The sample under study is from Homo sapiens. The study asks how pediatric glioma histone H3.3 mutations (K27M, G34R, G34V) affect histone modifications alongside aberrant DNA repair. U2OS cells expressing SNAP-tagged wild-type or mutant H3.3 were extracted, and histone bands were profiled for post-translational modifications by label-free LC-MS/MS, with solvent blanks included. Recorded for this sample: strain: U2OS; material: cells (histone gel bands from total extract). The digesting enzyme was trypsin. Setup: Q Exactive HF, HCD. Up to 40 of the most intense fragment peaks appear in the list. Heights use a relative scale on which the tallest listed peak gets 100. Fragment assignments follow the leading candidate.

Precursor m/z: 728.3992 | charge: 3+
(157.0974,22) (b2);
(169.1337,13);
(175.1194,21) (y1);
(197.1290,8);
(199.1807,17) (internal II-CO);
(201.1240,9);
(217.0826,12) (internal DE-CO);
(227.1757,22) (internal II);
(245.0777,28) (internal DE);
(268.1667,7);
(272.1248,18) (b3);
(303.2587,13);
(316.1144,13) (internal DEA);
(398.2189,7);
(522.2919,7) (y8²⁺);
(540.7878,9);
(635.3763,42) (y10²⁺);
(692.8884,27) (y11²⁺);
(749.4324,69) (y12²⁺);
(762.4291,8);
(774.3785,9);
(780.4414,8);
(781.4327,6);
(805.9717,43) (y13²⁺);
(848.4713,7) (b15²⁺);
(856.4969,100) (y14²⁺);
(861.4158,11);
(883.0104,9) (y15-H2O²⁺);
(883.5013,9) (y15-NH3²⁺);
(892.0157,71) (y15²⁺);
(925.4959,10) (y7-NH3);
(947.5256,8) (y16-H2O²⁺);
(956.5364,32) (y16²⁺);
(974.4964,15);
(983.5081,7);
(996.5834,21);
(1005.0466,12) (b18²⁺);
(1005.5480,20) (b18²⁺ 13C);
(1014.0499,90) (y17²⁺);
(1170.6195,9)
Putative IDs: {"GVDEATIIDILTK[Propionyl]RNNAQR": "80%"}
Precursor neutral mass: 2182.176 Da